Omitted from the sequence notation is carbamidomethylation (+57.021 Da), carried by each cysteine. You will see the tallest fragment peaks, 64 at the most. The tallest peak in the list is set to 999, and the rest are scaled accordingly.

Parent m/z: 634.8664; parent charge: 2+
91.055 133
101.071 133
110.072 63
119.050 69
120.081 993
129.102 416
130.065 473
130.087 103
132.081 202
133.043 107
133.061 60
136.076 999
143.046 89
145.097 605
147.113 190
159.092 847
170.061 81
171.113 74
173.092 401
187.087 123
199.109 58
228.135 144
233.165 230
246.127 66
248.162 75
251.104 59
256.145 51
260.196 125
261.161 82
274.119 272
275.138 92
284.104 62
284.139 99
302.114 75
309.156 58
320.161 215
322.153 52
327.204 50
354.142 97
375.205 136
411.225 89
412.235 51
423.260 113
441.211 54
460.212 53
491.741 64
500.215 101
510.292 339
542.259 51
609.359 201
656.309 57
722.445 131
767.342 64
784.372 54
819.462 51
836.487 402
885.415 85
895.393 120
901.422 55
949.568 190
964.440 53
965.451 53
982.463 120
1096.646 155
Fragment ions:
147.113: y(1)
260.196: y(2)
423.260: y(3)
510.292: y(4)
609.359: y(5)
722.445: y(6)
836.487: y(7)
949.568: y(8)
1096.646: y(9)
173.092: b(2)
320.161: b(3)
129.102: y(1)-H2O
130.087: y(1)-NH3
819.462: y(7)-NH3
145.097: a(2)
228.135: internal LN
233.165: internal FL-CO
251.104: internal SY
261.161: internal FL
327.204: internal NLV
375.205: internal FLN
120.081: imm F
136.076: imm Y
Proposed sequence: TAFLNLVSYLK, probability 99%
PTMs: none; Elemental formula: C61H97N13O16; Precursor error: +0.5 ppm; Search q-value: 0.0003; Source protein: Fringe-like glycosyltransferase domain-containing protein (M513_05571, A0A085M8V9); Position in protein: 535-545; Measured neutral mass: 1267.718 Da; Order not fixed by the main ion series: T1-A2
Another precursor seems to contribute: DWKPWTDCLWYPTQNMYTK/4 at m/z 634.04, with y(2) 248.162, b(2) 302.114, y(3) 411.225, y(5) 656.309, y(7) 885.415, y(8) 982.463

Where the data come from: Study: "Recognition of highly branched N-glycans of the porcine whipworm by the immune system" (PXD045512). The sample material stems from Trichuris suis. The proteins were cleaved with trypsin. Spectrometer: Q Exactive.